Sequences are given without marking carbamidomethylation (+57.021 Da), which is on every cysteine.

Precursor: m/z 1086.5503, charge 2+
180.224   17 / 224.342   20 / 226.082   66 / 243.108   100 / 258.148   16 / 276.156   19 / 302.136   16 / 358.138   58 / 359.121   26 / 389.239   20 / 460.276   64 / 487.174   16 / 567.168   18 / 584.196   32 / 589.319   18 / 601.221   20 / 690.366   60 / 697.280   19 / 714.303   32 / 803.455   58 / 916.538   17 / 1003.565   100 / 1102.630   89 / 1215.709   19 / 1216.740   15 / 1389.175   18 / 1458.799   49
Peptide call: NQDENIDQLVSILTEALEK, probability 0.99
Formula: C92H154N24O36
Bonds covered: 15 of 18
Protein match: Uncharacterized protein (SMACR_05559, A0A8S8ZTV1)
Residues: 81-99
Observed mass: 2171.086 Da
Order taken from the database: N1-Q2, D7-Q8, E18-K19
Peaks accounted for: b2 243.108; y9 1003.565; y10 1102.630; b2-NH3 226.082; y4 460.276; y6 690.366; b3 358.138; y7 803.455; y13 1458.799; b5-NH3 584.196; b6 714.303; internal-DEN 359.121; y3 389.239; b5 601.221; y11 1215.709; y2 276.156; b6-NH3 697.280; y5 589.319; y8 916.538; internal-TEA 302.136; b4 487.174; y2-H2O 258.148

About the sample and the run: The analysed material came from Sordaria macrospora. Recorded for this sample: material: mycelium, biotin affinity-enriched proteins; medium: Biomalt maize medium. The digest was prepared with trypsin. Instrument | Q Exactive HF. Fragment peaks have been charge-reduced to 1+ wherever their charge could be determined.